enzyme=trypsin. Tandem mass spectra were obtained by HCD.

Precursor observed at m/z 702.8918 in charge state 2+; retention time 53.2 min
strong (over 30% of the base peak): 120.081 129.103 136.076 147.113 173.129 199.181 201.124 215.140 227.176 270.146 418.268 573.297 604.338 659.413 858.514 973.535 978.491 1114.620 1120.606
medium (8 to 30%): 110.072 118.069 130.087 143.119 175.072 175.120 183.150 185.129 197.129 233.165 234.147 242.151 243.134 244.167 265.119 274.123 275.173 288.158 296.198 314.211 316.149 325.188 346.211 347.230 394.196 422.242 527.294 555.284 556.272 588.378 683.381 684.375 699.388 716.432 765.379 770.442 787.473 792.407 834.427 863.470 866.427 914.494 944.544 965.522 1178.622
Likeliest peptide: LISLDM[Oxidation]GALLAGSK - 0.99
PTMs: oxidation on M6
Precursor error: -0.3 ppm
Bonds covered: 10 of 13
Ions assigned: {"147.113": "y1 +K", "234.147": "y2 +S", "588.378": "y6", "659.413": "y7 +A", "716.432": "y8 +G", "863.470": "y9 +M[Oxidation]", "978.491": "y10 +D", "1178.622": "y12 +SL", "227.176": "b2 +LI", "314.211": "b3 +S", "1114.620": "b11", "129.103": "y1-H2O", "130.087": "y1-NH3", "914.494": "y10-CH4SO", "296.198": "b3-H2O", "199.181": "a2", "242.151": "int. GAL", "316.149": "int. SLD"}